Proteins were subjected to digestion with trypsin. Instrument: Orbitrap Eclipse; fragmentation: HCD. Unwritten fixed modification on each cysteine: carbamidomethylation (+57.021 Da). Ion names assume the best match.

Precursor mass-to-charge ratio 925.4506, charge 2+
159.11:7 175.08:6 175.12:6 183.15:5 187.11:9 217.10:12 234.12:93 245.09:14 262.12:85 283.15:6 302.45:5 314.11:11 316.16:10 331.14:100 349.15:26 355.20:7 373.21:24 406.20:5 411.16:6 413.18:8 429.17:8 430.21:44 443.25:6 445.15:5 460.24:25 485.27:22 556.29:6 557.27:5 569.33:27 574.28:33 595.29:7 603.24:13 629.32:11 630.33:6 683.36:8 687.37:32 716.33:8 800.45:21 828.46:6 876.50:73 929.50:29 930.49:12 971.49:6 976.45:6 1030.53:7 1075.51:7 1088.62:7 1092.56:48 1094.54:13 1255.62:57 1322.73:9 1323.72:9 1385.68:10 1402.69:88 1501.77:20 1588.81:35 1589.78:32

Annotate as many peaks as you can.
b3-18 at 331.14, a2 at 234.12, y11 at 1402.69, b2 at 262.12, y10 at 1255.62, y9 at 1092.56, b4-18 at 430.21, y13 at 1588.81, y5 at 574.28, y6 at 687.37, y8 at 929.50, b3 at 349.15, y4 at 460.24, y3 at 373.21, y7 at 800.45, y12 at 1501.77, b2-17 at 245.09, y11-17 at 1385.68, internal-SV at 187.11, internal-SV-28 at 159.11, b5 at 595.29, y3-18 at 355.20, y5-17 at 557.27

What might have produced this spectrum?
NFSVFYYEILNSPEK [0.99]

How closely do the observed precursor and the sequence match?
The m/z should be 925.4540 in theory, so the error is -3.7 ppm.